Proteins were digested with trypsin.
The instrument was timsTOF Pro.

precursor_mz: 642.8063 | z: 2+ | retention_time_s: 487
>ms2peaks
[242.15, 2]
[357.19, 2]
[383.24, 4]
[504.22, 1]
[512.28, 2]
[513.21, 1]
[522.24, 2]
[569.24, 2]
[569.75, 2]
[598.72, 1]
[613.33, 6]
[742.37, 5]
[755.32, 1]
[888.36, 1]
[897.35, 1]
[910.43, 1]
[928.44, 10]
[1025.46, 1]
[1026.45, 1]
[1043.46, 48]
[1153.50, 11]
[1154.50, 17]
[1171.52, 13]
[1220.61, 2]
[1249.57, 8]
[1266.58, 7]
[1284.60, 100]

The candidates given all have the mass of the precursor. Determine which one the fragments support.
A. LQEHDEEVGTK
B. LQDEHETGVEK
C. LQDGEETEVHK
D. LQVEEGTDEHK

LQDGEETEVHK, option C. How many b and y ions does each candidate match? 5 for A, 6 for B, 10 for C and 5 for D.

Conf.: 99%
Annotation:
1284.60 → p
1043.46 → y9
1154.50 → y10-NH3
1171.52 → y10
928.44 → y8
613.33 → y5
742.37 → y6
383.24 → y3
569.75 → b10^2
512.28 → y4
522.24 → y9^2
242.15 → b2
910.43 → y8-H2O
1025.46 → y9-H2O
1026.45 → y9-NH3
755.32 → b7-H2O